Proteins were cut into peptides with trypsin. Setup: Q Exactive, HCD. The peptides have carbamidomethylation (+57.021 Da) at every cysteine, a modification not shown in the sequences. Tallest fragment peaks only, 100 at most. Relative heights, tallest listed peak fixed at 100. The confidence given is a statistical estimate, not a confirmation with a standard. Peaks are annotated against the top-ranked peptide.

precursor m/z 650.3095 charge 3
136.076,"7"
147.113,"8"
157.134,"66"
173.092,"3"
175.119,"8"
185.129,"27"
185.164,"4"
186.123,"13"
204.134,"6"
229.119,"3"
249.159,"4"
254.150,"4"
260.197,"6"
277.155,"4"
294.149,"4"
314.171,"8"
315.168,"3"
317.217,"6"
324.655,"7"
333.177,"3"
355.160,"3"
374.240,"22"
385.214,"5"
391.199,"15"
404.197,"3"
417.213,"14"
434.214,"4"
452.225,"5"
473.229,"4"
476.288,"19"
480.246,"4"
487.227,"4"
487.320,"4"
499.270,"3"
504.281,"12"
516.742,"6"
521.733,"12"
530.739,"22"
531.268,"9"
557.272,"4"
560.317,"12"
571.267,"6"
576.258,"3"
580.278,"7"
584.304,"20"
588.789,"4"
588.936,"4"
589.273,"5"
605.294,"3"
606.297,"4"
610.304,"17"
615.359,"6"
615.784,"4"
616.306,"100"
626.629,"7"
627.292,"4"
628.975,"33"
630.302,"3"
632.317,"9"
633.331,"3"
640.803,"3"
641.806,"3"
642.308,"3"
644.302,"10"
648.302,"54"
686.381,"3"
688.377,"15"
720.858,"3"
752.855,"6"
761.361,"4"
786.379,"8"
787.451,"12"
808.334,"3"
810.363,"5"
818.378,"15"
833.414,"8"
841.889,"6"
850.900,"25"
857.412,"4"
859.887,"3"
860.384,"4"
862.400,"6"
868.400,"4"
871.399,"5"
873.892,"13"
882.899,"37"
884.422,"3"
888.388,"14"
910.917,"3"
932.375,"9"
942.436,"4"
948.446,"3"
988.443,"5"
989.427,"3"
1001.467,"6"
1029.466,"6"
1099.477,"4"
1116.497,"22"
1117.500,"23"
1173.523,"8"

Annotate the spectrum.
mz,ion
147.113,y1 +K
294.149,y2 +M[Oxidation]
648.302,y5 +PEQ
324.655,y5^2
833.414,y7 +GK
417.213,y7^2
948.446,y8 +D
531.268,y9^2 +L
752.855,y13^2
818.378,y14^2 +M
882.899,y15^2 +E
588.936,y15^3
626.629,y16^3 +I
185.129,b2 +AI
314.171,b3 +E
888.388,b8
1001.467,b9 +L
1116.497,b10 +D
1173.523,b11 +G
404.197,y3-18
584.304,y5-64
385.214,y7-64^2
499.270,y9-64^2
720.858,y13-64^2
786.379,y14-64^2
850.900,y15-64^2
873.892,y15-18^2
1099.477,b10-17
642.308,b12-18^2
157.134,a2
628.975,precursor-64^3
644.302,precursor-18^3
355.160,int(PEQ)
589.273,y15^3 13C
1117.500,b10 13C

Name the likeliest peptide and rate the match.
AIEMGRDDLDGKPEQM[Oxidation]K (99%)